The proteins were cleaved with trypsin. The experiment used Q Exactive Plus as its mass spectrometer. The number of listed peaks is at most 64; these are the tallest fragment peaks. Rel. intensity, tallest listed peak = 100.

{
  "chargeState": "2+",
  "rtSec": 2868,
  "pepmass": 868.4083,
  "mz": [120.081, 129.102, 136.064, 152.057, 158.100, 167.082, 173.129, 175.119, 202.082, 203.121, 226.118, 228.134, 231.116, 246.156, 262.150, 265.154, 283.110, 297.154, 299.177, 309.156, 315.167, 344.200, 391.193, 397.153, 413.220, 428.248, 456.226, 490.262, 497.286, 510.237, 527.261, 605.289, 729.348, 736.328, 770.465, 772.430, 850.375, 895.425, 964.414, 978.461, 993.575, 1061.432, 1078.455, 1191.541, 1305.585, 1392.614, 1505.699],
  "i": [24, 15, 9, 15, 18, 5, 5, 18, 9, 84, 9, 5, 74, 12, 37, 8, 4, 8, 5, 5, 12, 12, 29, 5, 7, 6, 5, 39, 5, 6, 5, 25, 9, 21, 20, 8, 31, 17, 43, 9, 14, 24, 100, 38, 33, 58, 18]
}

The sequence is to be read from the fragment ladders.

From precursor m/z 868.4083 and charge 2+, the neutral mass comes to 1734.802 Da.

For the y series, read from the C-terminus and start from water plus a proton (19.018):
y1 175.119: +156.101 = R
y2 262.150: +87.031 = S
y3 391.193: +129.043 = E
y4 490.262: +99.069 = V
y5 605.289: +115.027 = D
y6 736.328: +131.039 = M
y7 850.375: +114.047 = N
y8 964.414: +114.039 = N
y9 1078.455: +114.041 = N
y10 1191.541: +113.086 = L/I
y11 1305.585: +114.044 = N
y12 1392.614: +87.029 = S
y13 1505.699: +113.085 = L/I
Delta mass, final y ion to intact peptide (MH+): 230.11 = perhaps M + V (order unknown)

Beginning at a proton (1.007), read the b ions from the N-terminus:
b2 231.116: +230.109 = perhaps E + T, or M + V (order unknown)
b3 344.200: +113.084 = L/I

Partial sequence: <gap 230.109>LSNLNNNMDVESR. I and L are not distinguished.

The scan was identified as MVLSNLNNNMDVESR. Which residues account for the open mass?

The gap of 230.109 is MV, calculated 230.109.
Peptide mass: 1734.803 Da (calculated).

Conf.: 0.99
Annotation:
175.119	y1
262.150	y2
391.193	y3
490.262	y4
605.289	y5
736.328	y6
850.375	y7
964.414	y8
1078.455	y9
1191.541	y10
1305.585	y11
1392.614	y12
1505.699	y13
231.116	b2
344.200	b3
1061.432	y9-NH3
413.220	b4-H2O
527.261	b5-H2O
203.121	a2
202.082	int(SN)
228.134	int(NL)
297.154	int(LSN-H2O)
315.167	int(LSN)
428.248	int(LSNL)